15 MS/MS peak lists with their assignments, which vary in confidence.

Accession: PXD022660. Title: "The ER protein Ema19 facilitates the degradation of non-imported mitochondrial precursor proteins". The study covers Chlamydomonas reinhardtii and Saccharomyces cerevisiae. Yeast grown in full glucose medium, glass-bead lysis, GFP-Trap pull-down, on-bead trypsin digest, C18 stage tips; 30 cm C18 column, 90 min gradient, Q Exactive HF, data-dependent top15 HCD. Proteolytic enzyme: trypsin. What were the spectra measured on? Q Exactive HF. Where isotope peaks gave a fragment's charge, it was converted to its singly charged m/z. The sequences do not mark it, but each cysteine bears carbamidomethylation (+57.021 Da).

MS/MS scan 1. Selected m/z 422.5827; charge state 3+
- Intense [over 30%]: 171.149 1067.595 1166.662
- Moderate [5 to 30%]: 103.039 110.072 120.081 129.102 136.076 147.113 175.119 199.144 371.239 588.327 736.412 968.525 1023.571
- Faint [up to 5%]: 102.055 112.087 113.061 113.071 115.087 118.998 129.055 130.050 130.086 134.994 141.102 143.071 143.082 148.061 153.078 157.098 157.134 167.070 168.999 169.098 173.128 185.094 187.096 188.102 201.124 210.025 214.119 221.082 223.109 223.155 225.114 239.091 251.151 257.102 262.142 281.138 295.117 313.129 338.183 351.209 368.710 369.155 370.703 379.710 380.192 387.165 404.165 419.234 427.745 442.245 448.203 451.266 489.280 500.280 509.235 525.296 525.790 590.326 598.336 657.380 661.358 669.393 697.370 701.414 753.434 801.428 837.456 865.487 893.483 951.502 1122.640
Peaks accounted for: 102.055 is imm(E), 112.087 is imm(R-NH3), 171.149 is a2, 175.119 is y1, 199.144 is b2, 214.119 is VN internal, 368.710 is y6-NH3 2+, 371.239 is y3, 419.234 is y7-NH3 2+, 427.745 is y7 2+, 500.280 is y4, 525.296 is y9-H2O 2+, 525.790 is y9-NH3 2+, 736.412 is y6-NH3, 753.434 is y6, 837.456 is y7-NH3, 951.502 is y8-NH3, 968.525 is y8, 1067.595 is y9, 1166.662 is y10
Top candidate: VVVNTPREPVR [0.99]
Calculated mass: 1264.7252 Da; Intensity explained: 57%; Organism: Saccharomyces cerevisiae; Neutral mass: 1264.726 Da; Stretches of unproven order: P6-R7, P9-V10

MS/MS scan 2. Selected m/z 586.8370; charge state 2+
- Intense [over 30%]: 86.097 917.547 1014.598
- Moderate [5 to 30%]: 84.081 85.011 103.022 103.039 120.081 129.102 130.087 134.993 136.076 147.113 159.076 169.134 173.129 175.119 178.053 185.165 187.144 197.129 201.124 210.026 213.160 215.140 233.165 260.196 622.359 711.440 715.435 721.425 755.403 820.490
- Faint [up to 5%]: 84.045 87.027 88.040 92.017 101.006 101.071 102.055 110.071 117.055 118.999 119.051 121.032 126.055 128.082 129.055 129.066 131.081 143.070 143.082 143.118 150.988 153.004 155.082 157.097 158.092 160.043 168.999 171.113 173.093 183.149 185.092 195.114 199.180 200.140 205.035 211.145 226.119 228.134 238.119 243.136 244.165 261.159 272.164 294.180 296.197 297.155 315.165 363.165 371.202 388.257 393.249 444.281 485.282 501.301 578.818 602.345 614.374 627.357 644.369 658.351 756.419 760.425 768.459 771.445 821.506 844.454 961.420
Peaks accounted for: 84.045 is imm(Q-NH3), 84.081 is imm(K-NH3), 86.097 is imm(L/I), 101.071 is imm(Q), 129.102 is y1-H2O, 130.087 is y1-NH3, 131.081 is a2, 136.076 is imm(Y), 147.113 is y1, 157.097 is SP-CO internal, 159.076 is b2, 169.134 is PV-CO internal, 185.092 is SP internal, 195.114 is PP internal, 197.129 is PV internal, 228.134 is a3, 238.119 is b3-H2O, 260.196 is y2, 294.180 is PPV internal, 296.197 is PVV internal, 363.165 is YAQ internal, 388.257 is y3, 393.249 is PPVV internal, 622.359 is y5, 721.425 is y6, 820.490 is y7, 917.547 is y8, 1014.598 is y9
Top candidate: ASPPVVYAQLK [0.99]
Calculated mass: 1171.6601 Da; Intensity explained: 56%; Organism: Saccharomyces cerevisiae; Neutral mass: 1171.659 Da; Stretches of unproven order: A1-S2, Y7-A8

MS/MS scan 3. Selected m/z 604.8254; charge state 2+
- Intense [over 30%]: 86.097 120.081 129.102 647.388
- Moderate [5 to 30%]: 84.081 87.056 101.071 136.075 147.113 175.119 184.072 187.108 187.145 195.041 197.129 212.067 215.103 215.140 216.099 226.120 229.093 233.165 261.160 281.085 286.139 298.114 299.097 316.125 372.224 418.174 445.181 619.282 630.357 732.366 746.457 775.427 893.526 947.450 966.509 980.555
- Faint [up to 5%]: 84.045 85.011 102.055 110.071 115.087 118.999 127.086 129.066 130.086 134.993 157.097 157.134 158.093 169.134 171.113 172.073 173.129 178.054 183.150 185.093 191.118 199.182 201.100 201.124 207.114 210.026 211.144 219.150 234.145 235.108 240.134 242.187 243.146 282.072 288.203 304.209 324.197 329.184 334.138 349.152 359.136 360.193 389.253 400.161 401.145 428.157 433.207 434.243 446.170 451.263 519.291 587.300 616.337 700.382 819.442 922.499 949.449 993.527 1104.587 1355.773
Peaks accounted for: 86.097 is imm(L/I), 87.056 is a1, 120.081 is imm(F), 136.075 is imm(Y), 158.093 is y1-NH3, 169.134 is VP-CO internal, 175.119 is y1, 197.129 is VP internal, 201.100 is a2, 207.114 is SF-CO internal, 212.067 is b2-NH3, 229.093 is b2, 235.108 is SF internal, 288.203 is y2, 298.114 is b3-H2O, 299.097 is b3-NH3, 316.125 is b3, 324.197 is y5 2+, 349.152 is NSF internal, 360.193 is PVY internal, 434.243 is y3-NH3, 445.181 is b4-H2O, 446.170 is b4-NH3, 451.263 is y3, 630.357 is y5-NH3, 647.388 is y5, 746.457 is y6, 893.526 is y7, 980.555 is y8
Top candidate: NNSFVPVYLR [0.99]
Calculated mass: 1207.6350 Da; Intensity explained: 52%; Organism: Saccharomyces cerevisiae; Neutral mass: 1207.636 Da; Stretches of unproven order: P6-V7

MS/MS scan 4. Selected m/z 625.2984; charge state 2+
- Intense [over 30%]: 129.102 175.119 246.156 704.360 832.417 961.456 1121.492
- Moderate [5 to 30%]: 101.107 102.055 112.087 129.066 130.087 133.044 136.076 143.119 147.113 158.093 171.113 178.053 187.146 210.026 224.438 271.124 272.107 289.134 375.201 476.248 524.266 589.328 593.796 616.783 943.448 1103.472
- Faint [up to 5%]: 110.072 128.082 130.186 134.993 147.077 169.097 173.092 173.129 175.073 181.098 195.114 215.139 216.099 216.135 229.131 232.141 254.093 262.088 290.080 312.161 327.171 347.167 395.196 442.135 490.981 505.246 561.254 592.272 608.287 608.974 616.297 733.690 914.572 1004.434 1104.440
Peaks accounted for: 101.107 is a1, 102.055 is imm(E), 112.087 is imm(R-NH3), 133.044 is imm(C(cam)), 158.093 is y1-NH3, 175.119 is y1, 187.146 is IT-CO internal, 215.139 is IT internal, 229.131 is y2-NH3, 246.156 is y2, 262.088 is CE-CO internal, 271.124 is b2-H2O, 272.107 is b2-NH3, 289.134 is b2, 290.080 is CE internal, 375.201 is y3, 476.248 is y4, 561.254 is y9 2+, 589.328 is y5, 616.297 is p-H2O 2+, 616.783 is p-NH3 2+, 704.360 is y6, 832.417 is y7, 943.448 is y8-H2O, 961.456 is y8, 1004.434 is b8, 1103.472 is y9-H2O, 1121.492 is y9
Top candidate: KCEQDITEAR [0.99]
Calculated mass: 1248.5769 Da; Intensity explained: 64%; Organism: Saccharomyces cerevisiae; Neutral mass: 1248.582 Da; Stretches of unproven order: none

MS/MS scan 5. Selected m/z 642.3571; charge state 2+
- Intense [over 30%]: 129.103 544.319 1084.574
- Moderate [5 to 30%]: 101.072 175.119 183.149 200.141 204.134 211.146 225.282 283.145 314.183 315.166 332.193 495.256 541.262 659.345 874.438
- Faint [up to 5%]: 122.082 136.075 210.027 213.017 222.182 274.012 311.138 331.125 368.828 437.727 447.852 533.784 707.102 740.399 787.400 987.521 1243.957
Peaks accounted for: 101.072 is imm(Q), 175.119 is y1, 183.149 is PL-CO internal, 200.141 is b2, 211.146 is PL internal, 331.125 is SQD internal, 437.727 is y8 2+, 533.784 is y10-H2O 2+, 541.262 is PLSQD internal, 544.319 is y5, 659.345 is y6, 740.399 is b7, 787.400 is y7, 874.438 is y8, 987.521 is y9, 1084.574 is y10
Top candidate: AKPLSQDPGSKR [0.99]
Calculated mass: 1282.6993 Da; Intensity explained: 68%; Organism: Saccharomyces cerevisiae; Neutral mass: 1282.700 Da; Stretches of unproven order: A1-K2, P8-K11

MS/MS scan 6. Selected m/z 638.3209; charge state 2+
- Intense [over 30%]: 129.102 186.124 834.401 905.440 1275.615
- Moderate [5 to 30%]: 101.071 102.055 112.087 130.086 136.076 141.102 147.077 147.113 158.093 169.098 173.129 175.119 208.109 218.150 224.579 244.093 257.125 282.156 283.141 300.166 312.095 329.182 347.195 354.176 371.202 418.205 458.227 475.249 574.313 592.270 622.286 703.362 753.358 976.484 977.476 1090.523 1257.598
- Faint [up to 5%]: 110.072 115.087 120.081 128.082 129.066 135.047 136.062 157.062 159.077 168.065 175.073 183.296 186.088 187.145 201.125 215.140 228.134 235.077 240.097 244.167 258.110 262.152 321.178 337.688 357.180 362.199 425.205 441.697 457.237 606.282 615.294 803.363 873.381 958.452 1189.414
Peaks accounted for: 101.071 is imm(Q), 102.055 is imm(E), 129.102 is y1-H2O, 130.086 is y1-NH3, 147.113 is y1, 158.093 is NA-CO internal, 169.098 is b2-NH3, 186.088 is NA internal, 186.124 is b2, 201.125 is y2-NH3, 218.150 is y2, 228.134 is VQ internal, 240.097 is QE-H2O internal, 257.125 is NAA internal, 258.110 is QE internal, 282.156 is b3-H2O, 283.141 is b3-NH3, 300.166 is b3, 329.182 is y3-H2O, 347.195 is y3, 354.176 is b4-NH3, 371.202 is b4, 457.237 is y4-H2O, 458.227 is y4-NH3, 475.249 is y4, 574.313 is y5, 703.362 is y6, 834.401 is y7, 905.440 is y8, 958.452 is y9-H2O, 976.484 is y9, 1090.523 is y10
Top candidate: GKNAAMEVQEAK [0.99]
Calculated mass: 1274.6289 Da; Intensity explained: 61%; Organism: Saccharomyces cerevisiae; Neutral mass: 1274.627 Da; Stretches of unproven order: G1-K2

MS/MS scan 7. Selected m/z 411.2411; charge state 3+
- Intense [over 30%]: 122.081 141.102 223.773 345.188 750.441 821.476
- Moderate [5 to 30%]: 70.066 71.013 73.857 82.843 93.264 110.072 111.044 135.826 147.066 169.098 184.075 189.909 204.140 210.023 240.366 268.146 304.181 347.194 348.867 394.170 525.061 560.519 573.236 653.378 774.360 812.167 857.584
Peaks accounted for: 110.072 is imm(H), 304.181 is b2, 347.194 is b5 2+, 821.476 is b6
Top candidate: RFFLEKVHR [0.70]
Neutral mass: 1230.701 Da

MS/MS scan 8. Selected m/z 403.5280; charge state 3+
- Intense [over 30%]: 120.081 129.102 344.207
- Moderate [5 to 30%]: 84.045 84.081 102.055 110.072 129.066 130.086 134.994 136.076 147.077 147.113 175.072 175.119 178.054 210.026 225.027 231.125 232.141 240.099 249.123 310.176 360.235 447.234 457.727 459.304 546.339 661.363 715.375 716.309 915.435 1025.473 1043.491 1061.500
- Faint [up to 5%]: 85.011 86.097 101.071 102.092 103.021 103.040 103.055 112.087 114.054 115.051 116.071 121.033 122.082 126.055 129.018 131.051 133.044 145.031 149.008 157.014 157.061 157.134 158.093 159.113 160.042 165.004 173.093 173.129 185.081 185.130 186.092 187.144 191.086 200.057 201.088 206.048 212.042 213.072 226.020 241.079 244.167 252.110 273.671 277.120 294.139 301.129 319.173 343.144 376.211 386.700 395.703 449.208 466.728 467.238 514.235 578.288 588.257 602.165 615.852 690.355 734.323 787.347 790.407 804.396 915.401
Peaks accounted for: 84.045 is imm(E-H2O), 84.081 is imm(K-NH3), 101.071 is imm(Q), 102.055 is imm(E), 110.072 is imm(H), 120.081 is imm(F), 129.102 is y1-H2O, 130.086 is y1-NH3, 136.076 is imm(Y), 147.077 is y2-NH3 2+, 147.113 is y1, 249.123 is a2, 277.120 is b2, 310.176 is y2, 447.234 is y3, 457.727 is y7-H2O 2+, 466.728 is y7 2+, 690.355 is y5, 804.396 is y6, 915.435 is y7-NH3, 1043.491 is y8-H2O, 1061.500 is y8
Top candidate: FEQNDKHYK [0.99]
Calculated mass: 1207.5622 Da; Intensity explained: 51%; Organism: Saccharomyces cerevisiae; Neutral mass: 1207.562 Da; Stretches of unproven order: D5-K6

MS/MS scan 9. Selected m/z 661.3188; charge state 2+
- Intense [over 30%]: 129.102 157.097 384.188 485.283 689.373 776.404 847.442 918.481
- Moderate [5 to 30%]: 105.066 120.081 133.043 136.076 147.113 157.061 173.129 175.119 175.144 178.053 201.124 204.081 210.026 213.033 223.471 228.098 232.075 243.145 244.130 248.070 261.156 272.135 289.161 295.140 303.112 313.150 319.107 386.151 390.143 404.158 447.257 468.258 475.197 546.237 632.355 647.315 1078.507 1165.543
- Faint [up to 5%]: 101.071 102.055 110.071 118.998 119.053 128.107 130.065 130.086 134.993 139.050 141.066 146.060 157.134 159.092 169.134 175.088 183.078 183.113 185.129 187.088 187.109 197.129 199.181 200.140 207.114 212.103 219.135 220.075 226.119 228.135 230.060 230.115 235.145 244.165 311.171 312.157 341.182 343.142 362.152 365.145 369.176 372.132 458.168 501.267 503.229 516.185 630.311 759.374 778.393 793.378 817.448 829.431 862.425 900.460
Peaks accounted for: 101.071 is a1, 133.043 is imm(C(cam)), 175.119 is y1, 212.103 is b2-CH4SO, 386.151 is b3-H2O, 404.158 is b3, 458.168 is b4-NH3, 475.197 is b4, 546.237 is b5, 759.374 is y6-NH3, 776.404 is y6, 829.431 is y7-H2O, 847.442 is y7, 900.460 is y8-H2O, 918.481 is y8
Top candidate: QM[+15.9949]QAAIQSCLR [0.90]
Calculated mass: 1320.6278 Da; Intensity explained: 28%; Organism: Chlamydomonas reinhardtii; Neutral mass: 1320.623 Da; Stretches of unproven order: Q1-Q3, I6-L10

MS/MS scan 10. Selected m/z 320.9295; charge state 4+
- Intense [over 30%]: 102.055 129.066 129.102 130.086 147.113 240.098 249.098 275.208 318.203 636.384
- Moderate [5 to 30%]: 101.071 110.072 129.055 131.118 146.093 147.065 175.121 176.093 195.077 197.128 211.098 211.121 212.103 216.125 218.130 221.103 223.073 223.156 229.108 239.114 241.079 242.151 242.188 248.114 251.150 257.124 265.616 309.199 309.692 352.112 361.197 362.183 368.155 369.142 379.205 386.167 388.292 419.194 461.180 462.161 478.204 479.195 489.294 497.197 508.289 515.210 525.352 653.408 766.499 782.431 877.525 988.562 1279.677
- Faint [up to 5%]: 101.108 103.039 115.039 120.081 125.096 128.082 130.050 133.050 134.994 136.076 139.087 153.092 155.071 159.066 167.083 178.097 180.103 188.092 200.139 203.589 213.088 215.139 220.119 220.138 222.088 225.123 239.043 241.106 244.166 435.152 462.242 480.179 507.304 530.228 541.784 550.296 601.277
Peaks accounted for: 101.071 is a1, 101.108 is imm(K), 102.055 is imm(E), 110.072 is imm(H), 129.102 is y1-H2O, 130.086 is y1-NH3, 147.113 is y1, 239.114 is b2-H2O, 240.098 is b2-NH3, 257.124 is b2, 275.208 is y2, 368.155 is b3-H2O, 369.142 is b3-NH3, 386.167 is b3, 388.292 is y3, 497.197 is b4-H2O, 507.304 is QHIK internal, 515.210 is b4, 525.352 is y4, 636.384 is y5-NH3, 653.408 is y5, 766.499 is y6, 877.525 is y7-H2O
Top candidate: QQEEIQHIKK [0.99]
Calculated mass: 1279.6884 Da; Intensity explained: 49%; Organism: Saccharomyces cerevisiae; Neutral mass: 1279.689 Da; Stretches of unproven order: none

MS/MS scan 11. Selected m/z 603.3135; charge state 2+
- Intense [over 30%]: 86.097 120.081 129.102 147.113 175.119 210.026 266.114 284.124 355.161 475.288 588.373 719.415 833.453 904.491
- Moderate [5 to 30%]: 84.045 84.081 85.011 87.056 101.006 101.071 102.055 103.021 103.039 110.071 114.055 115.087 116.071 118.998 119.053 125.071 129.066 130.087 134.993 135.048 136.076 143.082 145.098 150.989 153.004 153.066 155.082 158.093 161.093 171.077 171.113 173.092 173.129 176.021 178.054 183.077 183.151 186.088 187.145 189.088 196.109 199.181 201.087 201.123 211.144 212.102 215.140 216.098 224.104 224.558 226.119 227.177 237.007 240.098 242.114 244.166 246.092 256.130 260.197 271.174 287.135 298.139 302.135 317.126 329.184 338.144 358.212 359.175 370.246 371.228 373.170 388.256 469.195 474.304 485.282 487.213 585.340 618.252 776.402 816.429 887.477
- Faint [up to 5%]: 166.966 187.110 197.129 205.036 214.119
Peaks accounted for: 84.045 is imm(Q-NH3), 84.081 is imm(K-NH3), 86.097 is imm(L/I), 87.056 is imm(N), 101.071 is imm(Q), 114.055 is b1, 129.102 is y1-H2O, 130.087 is y1-NH3, 147.113 is y1, 158.093 is AN-CO internal, 161.093 is ST-CO internal, 171.077 is ST-H2O internal, 173.092 is a2, 173.129 is IS-CO internal, 183.077 is b2-H2O, 186.088 is AN internal, 189.088 is ST internal, 201.087 is b2, 201.123 is IS internal, 216.098 is SQ internal, 246.092 is NM internal, 260.197 is y2, 284.124 is b3-H2O, 287.135 is TAN internal, 302.135 is b3, 317.126 is ANM internal, 329.184 is ISQ internal, 355.161 is b4-H2O, 359.175 is NMI internal, 370.246 is y3-H2O, 371.228 is y3-NH3, 373.170 is b4, 388.256 is y3, 475.288 is y4, 487.213 is b5, 588.373 is y5, 618.252 is b6, 719.415 is y6, 816.429 is y7-NH3, 833.453 is y7, 887.477 is y8-NH3, 904.491 is y8
Top candidate: [+42.0106]-ASTANMISQLK [0.99]
Calculated mass: 1204.6122 Da; Intensity explained: 59%; Organism: Saccharomyces cerevisiae; Neutral mass: 1204.612 Da; Stretches of unproven order: none

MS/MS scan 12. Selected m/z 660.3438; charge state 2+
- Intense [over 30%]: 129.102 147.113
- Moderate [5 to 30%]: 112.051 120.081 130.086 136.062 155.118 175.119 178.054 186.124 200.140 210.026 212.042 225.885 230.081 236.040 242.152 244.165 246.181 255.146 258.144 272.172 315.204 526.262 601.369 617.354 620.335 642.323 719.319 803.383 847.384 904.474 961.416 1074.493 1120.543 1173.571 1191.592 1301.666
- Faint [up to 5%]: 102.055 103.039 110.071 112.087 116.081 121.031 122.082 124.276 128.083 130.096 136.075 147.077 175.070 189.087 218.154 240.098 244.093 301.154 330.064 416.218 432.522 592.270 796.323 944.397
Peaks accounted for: 102.055 is imm(E), 129.102 is y1-H2O, 130.086 is y1-NH3, 147.113 is y1, 200.140 is b2, 246.181 is y2, 416.218 is b4, 601.369 is y5, 719.319 is b7, 847.384 is b8, 904.474 is y8, 944.397 is b9-NH3, 961.416 is b9, 1074.493 is b10, 1120.543 is y10, 1173.571 is b11, 1191.592 is y11
Top candidate: KASETSDQNIVK [0.99]
Calculated mass: 1318.6729 Da; Intensity explained: 50%; Organism: Saccharomyces cerevisiae; Neutral mass: 1318.673 Da; Stretches of unproven order: S3-E4, T5-D7

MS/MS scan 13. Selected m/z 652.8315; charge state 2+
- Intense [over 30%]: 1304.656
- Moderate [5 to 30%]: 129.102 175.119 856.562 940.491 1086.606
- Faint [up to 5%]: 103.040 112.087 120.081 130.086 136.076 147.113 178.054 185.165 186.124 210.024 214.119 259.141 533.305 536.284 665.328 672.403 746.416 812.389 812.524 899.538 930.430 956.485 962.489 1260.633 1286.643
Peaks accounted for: 112.087 is imm(R-NH3), 175.119 is y1, 259.141 is y2-NH3, 533.305 is y5, 746.416 is y7, 930.430 is b9, 962.489 is y9, 1304.656 is p
Top candidate: [+42.0106]-GSRSENVGTVTR [0.90]
Calculated mass: 1303.6480 Da; Intensity explained: 61%; Organism: Saccharomyces cerevisiae; Neutral mass: 1303.648 Da; Stretches of unproven order: G1-R3, S4-E5, N6-V7, G8-T9, V10-T11

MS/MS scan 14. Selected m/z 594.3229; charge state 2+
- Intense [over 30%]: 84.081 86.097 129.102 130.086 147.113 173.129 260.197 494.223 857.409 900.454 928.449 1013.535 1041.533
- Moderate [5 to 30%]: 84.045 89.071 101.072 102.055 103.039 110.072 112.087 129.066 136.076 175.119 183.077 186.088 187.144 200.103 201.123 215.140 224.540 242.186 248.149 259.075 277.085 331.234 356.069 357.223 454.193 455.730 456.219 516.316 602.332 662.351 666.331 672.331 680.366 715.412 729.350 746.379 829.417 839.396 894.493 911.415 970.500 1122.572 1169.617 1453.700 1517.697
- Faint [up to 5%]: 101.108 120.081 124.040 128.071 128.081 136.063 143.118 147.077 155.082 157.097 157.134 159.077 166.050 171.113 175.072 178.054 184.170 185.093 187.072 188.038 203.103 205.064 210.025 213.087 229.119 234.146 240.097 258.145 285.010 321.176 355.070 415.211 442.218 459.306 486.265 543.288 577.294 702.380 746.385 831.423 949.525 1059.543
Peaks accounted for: 84.045 is imm(E-H2O), 84.081 is imm(K-NH3), 86.097 is imm(L/I), 101.072 is imm(Q), 101.108 is imm(K), 102.055 is imm(E), 112.087 is imm(R-NH3), 129.102 is y1-H2O, 130.086 is y1-NH3, 147.113 is y1, 159.077 is EG-CO internal, 173.129 is a2, 186.088 is GQ internal, 187.072 is EG internal, 200.103 is QA internal, 201.123 is b2, 242.186 is y2-H2O, 260.197 is y2, 331.234 is y3, 357.223 is b3, 455.730 is b9-H2O 2+, 456.219 is b9-NH3 2+, 486.265 is b4, 516.316 is y5, 543.288 is b5, 672.331 is b6, 702.380 is y7, 729.350 is b7, 829.417 is a8, 831.423 is y8, 839.396 is b8-H2O, 857.409 is b8, 900.454 is a9, 911.415 is b9-NH3, 928.449 is b9, 970.500 is y9-NH3, 1013.535 is a10, 1041.533 is b10
Top candidate: SIREGEGQALK [0.99]
Calculated mass: 1186.6306 Da; Intensity explained: 66%; Organism: Saccharomyces cerevisiae; Neutral mass: 1186.631 Da; Stretches of unproven order: S1-I2

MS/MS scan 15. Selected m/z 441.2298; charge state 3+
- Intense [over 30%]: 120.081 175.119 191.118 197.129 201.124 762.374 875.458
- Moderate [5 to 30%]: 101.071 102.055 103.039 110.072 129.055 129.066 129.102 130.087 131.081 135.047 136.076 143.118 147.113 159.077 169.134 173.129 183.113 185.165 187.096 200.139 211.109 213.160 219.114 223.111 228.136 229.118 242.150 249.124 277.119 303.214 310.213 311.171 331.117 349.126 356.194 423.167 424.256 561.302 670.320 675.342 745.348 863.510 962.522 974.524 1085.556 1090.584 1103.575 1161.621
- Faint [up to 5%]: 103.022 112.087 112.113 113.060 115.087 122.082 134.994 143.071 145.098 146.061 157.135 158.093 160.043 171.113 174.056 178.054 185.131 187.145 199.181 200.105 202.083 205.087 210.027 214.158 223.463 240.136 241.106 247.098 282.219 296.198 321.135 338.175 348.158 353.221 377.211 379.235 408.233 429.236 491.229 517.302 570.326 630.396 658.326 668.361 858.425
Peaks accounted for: 102.055 is imm(E), 112.087 is imm(R-NH3), 120.081 is imm(F), 158.093 is y1-NH3, 173.129 is LS-CO internal, 175.119 is y1, 183.113 is LS-H2O internal, 185.165 is VL-CO internal, 191.118 is a2, 201.124 is LS internal, 202.083 is SN internal, 211.109 is EV-H2O internal, 213.160 is VL internal, 219.114 is b2, 229.118 is EV internal, 249.124 is FE-CO internal, 277.119 is FE internal, 303.214 is y2, 338.175 is y5 2+, 348.158 is b3, 429.236 is EVLS internal, 561.302 is y4, 675.342 is y5, 745.348 is y6-NH3, 762.374 is y6, 858.425 is y7-NH3, 875.458 is y7, 974.524 is y8, 1085.556 is y9-H2O, 1103.575 is y9
Top candidate: AFEVLSNEEKR [0.99]
Calculated mass: 1320.6674 Da; Intensity explained: 56%; Organism: Saccharomyces cerevisiae; Neutral mass: 1320.668 Da; Stretches of unproven order: A1-F2